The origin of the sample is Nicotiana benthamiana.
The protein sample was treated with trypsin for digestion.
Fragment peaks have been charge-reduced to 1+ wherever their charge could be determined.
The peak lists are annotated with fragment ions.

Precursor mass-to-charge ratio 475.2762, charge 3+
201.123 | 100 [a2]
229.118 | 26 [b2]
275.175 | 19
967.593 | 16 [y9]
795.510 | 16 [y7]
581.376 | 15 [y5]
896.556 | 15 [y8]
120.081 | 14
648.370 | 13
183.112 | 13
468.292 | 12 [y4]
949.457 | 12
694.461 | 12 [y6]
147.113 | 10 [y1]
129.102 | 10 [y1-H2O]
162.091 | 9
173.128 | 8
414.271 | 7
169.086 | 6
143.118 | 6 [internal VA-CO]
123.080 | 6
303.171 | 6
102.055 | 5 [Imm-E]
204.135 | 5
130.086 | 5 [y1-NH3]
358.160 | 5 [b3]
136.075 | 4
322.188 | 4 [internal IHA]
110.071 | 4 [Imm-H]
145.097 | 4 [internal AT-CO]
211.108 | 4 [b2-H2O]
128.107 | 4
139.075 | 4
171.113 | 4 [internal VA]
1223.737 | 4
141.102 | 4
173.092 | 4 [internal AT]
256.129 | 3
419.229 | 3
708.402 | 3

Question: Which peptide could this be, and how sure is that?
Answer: DLEVATTIIHALK
Confidence: 99%
Other contenders: none found

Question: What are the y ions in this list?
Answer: y1, y4, y5, y6, y7, y8 and y9.

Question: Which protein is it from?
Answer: Uncharacterized protein LOC104237451 (LOC104237451, A0A1U7XGA5, Nicotiana sylvestris), residues 590 to 602; number of other genes with the same peptide: 2.